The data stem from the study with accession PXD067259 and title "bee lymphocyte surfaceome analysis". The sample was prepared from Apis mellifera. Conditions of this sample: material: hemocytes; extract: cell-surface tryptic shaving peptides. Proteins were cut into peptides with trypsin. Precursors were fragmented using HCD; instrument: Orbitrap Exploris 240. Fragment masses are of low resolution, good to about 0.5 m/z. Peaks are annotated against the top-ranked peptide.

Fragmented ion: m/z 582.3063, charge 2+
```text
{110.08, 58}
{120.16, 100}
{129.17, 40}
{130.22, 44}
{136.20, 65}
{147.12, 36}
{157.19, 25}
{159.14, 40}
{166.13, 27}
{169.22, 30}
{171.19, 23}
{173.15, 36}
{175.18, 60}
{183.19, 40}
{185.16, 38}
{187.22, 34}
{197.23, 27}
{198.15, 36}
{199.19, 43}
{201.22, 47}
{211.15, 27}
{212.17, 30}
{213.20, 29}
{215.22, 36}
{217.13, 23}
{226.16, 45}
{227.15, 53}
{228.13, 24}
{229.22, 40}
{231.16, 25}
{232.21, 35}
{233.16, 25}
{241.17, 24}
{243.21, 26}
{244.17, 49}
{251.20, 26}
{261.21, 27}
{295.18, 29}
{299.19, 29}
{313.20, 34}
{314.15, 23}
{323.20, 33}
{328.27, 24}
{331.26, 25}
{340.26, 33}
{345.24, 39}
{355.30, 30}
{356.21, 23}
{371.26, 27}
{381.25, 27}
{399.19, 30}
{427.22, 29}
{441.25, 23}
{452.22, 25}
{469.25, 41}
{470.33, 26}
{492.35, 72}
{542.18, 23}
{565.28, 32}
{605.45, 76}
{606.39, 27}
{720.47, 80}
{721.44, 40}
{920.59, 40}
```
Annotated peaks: y1 +R (175.18), y2 +G (232.21), y3 +L (345.24), y4 +F (492.35), y5 +L (605.45), y6 +D (720.47), y8 +SL (920.59), b2 +QD (244.17), b3 +S (331.26), y1-H2O (157.19), y3-NH3 (328.27), b2-H2O (226.16), b2-NH3 (227.15), b3-H2O (313.20), b4-NH3 (427.22), b5-NH3 (542.18), F immonium (120.16), y5 13C (606.39), y6 13C (721.44)
Putative peptide: QDSLDLFLGR, probability 0.99
PTMs: none
Theoretical neutral mass: 1162.5982 Da
Precursor error: -0.2 ppm
Measured neutral mass: 1162.598 Da